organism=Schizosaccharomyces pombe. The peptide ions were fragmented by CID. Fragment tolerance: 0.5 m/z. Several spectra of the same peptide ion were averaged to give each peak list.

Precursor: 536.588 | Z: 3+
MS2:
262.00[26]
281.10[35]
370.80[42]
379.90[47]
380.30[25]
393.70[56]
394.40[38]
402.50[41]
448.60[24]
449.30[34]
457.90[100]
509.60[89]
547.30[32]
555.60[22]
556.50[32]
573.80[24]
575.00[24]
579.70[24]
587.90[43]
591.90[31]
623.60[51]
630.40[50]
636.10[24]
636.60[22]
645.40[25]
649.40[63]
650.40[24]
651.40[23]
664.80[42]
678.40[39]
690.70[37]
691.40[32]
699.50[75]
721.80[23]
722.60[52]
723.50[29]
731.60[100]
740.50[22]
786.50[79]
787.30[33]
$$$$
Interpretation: YREAEHQM[Oxidation]IATDK (confidence 99%)
Elemental formula: C67H106N20O24S
Calculated monoisotopic mass: 1606.7410 Da
Share of listed intensity explained: 39%
Backbone bonds with an ion: 9 of 12
Protein: Heat shock protein homolog pss1 (pss1, O59838)
Order not fixed by the main ion series: Y1-E3, A4-E5
Labelled peaks:
y2	262.00
b6^2	393.70
b3	449.30
b7^2	457.90
y5	547.30
b9^2	587.90
b10^2	623.60
y11-H2O^2	636.10
b5	649.40
b5 iso1	650.40
b12^2	731.60
b6	786.50